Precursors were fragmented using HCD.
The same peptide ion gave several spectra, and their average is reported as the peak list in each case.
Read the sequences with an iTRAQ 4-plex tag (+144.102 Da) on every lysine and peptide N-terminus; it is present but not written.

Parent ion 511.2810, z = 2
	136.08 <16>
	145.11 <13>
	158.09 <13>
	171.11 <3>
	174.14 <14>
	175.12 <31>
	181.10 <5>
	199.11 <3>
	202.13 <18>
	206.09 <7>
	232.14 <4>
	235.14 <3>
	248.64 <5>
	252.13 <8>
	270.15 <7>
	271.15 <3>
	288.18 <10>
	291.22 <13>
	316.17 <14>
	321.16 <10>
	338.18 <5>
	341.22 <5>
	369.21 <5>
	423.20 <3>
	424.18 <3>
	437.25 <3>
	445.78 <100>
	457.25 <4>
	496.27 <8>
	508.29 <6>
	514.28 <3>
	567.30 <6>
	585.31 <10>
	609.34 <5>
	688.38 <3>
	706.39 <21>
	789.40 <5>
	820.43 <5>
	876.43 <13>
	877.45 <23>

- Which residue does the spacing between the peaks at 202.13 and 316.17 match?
  The peaks are 114.04 apart, matching asparagine (N) with residue mass 114.04.

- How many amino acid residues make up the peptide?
  Number of residues: 8.

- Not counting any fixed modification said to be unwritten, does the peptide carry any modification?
  None.

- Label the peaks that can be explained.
  175.12 y1 +R | 338.18 y2 +Y | 437.25 y3 +V | 508.29 y4 +A | 609.34 y5 +T | 706.39 y6 +P | 820.43 y7 +N | 202.13 b1 +G | 316.17 b2 +N | 514.28 b4 +PT | 585.31 b5 +A | 158.09 y1-NH3 | 321.16 y2-NH3 | 688.38 y6-H2O | 496.27 b4-H2O | 567.30 b5-H2O | 174.14 a1 | 288.18 a2 | 171.11 internal AV | 181.10 internal PT-H2O | 199.11 internal PT | 252.13 internal PTA-H2O | 270.15 internal PTA | 369.21 internal PTAV | 136.08 Y immonium | 145.11 tag ion | 271.15 internal PTA M+1

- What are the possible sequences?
  GNPTAVYR
Chance of being right: 99%

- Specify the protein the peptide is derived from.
  Protein TOC75-3, chloroplastic (TOC75-3, Q9STE8), residues 771 to 778.

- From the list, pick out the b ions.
  b1, b2, b4 and b5.